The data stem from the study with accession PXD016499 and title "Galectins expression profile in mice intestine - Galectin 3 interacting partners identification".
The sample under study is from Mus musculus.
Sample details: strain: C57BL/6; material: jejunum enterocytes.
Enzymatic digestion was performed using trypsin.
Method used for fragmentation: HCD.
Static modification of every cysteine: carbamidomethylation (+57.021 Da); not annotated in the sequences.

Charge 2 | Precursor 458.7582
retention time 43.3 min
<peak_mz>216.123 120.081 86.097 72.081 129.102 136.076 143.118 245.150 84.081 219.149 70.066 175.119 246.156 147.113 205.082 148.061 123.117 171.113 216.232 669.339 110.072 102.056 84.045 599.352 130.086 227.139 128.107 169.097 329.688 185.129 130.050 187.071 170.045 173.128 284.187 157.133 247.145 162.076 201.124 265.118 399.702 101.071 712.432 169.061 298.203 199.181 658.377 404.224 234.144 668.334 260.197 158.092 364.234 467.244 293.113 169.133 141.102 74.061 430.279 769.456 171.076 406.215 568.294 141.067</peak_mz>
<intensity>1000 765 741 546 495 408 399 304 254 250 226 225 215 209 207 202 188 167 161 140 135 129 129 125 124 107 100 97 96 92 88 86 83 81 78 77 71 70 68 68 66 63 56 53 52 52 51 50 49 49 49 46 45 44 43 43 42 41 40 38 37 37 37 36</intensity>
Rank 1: TRIVELGE [90%]
Modifications: none
Elemental formula: C39H69N11O14
Intensity explained: 24%
Backbone bonds with an ion: 3 of 7
Protein: Lysophosphatidic acid phosphatase type 6 (Acp6, Q8BP40)
Precursor neutral mass: 915.502 Da
Residues whose order the peaks leave open: T1-E5
Fragment matches: 72.081 immonium V, 74.061 a1, 84.045 immonium E-H2O, 86.097 immonium L/I, 102.056 immonium E, 130.050 y1-H2O, 148.061 y1, 187.071 y2-H2O, 205.082 y2, 599.352 b5, 712.432 b6, 769.456 b7